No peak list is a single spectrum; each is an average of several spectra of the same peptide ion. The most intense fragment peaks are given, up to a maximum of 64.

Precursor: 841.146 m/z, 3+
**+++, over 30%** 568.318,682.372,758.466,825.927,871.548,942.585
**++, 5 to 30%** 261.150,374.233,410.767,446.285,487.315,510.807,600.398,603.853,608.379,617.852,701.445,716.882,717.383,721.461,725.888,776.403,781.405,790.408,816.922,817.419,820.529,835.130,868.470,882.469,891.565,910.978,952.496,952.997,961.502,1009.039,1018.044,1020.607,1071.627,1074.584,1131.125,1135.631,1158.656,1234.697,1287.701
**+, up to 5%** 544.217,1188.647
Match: QRPLLIVAEDVESEALGTLIINK
Match probability: 99%
Alternatives: -
Chemical formula: C112H193N29O36 | Calculated mass: 2520.4163 Da | Matched intensity: 97% | Cleavages seen: 17 of 22 | From protein: Chaperonin CPN60-2, mitochondrial (CPN60II, Q43298) | Residues the ladder does not order: Q1-L5, N22-K23
Ions assigned:
261.15,y2
374.23,y3
410.77,b7²⁺
446.29,b8²⁺
487.32,y4
510.81,b9²⁺
568.32,b10²⁺
600.40,y5
608.38,b5
617.85,b11²⁺
682.37,b12²⁺
701.45,y6
716.88,b13-H2O²⁺
717.38,b13-H2O²⁺ M+1
721.46,b6
725.89,b13²⁺
758.47,y7
781.41,b14-H2O²⁺
790.41,b14²⁺
816.92,b15-H2O²⁺
817.42,b15-NH3²⁺
820.53,b7
825.93,b15²⁺
835.13,prec-H2O³⁺
871.55,y8
882.47,b16²⁺
891.57,b8
910.98,b17²⁺
942.59,y9
952.50,b18-H2O²⁺
953.00,b18-NH3²⁺
961.50,b18²⁺
1009.04,b19-H2O²⁺
1018.04,b19²⁺
1020.61,b9
1071.63,y10
1074.58,b20²⁺
1131.13,b21²⁺
1135.63,b10
1158.66,y11
1188.65,y22-NH3²⁺
1234.70,b11
1287.70,y12

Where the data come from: Organism: Zea mays. The experiment used CID for fragmentation.